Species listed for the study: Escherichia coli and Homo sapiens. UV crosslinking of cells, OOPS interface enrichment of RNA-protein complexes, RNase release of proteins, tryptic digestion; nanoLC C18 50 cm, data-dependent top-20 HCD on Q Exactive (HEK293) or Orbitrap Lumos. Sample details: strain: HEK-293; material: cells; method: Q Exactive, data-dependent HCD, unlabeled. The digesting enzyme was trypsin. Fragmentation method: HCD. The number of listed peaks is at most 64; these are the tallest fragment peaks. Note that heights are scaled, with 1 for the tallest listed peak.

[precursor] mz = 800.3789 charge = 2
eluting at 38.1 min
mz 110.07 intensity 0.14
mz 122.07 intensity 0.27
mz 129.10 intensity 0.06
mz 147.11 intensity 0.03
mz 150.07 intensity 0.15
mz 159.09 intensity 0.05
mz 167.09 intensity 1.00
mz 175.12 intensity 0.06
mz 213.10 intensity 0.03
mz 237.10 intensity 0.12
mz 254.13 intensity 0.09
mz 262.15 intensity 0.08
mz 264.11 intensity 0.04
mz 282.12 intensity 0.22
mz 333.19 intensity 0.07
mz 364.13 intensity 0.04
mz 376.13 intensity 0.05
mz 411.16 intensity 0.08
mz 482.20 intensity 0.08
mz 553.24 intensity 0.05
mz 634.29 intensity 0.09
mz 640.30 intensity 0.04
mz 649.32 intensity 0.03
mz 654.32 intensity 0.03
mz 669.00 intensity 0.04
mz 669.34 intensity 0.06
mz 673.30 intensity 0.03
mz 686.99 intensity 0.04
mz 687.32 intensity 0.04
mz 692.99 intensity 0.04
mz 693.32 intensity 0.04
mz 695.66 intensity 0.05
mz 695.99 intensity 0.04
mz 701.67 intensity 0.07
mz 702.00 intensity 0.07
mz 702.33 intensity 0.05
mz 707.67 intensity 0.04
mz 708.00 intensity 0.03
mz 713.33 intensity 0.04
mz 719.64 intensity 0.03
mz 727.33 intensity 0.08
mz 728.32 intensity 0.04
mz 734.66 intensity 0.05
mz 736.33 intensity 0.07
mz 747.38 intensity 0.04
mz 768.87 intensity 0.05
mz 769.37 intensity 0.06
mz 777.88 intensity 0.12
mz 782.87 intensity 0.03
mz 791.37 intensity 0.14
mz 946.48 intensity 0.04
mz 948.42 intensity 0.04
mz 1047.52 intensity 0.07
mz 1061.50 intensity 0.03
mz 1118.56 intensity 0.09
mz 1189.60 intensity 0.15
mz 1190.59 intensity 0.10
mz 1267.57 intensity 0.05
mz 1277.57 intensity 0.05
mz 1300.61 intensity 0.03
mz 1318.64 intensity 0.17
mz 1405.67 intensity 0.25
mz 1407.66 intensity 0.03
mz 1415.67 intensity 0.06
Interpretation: H[+57.0215]SEAATAQREEWK - 60% / [+57.0215]-HSEAATAQREEWK - 30%
Protein's organism: Homo sapiens
Labelled peaks for the leading candidate:
  147.11 y1 +K
  333.19 y2 +W
  747.38 y5 +REE
  946.48 y7 +AQ
  1047.52 y8 +T
  1118.56 y9 +A
  1189.60 y10 +A
  1318.64 y11 +E
  1405.67 y12 +S
  282.12 b2 +H[+57.0215]S
  411.16 b3 +E
  482.20 b4 +A
  553.24 b5 +A
  1267.57 b11
  634.29 b11^2
  727.33 b12^2 +W
  129.10 y1-H2O
  264.11 b2-H2O
  167.09 a1
  254.13 a2
  791.37 precursor-H2O^2
  110.07 Imm-H
  159.09 Imm-W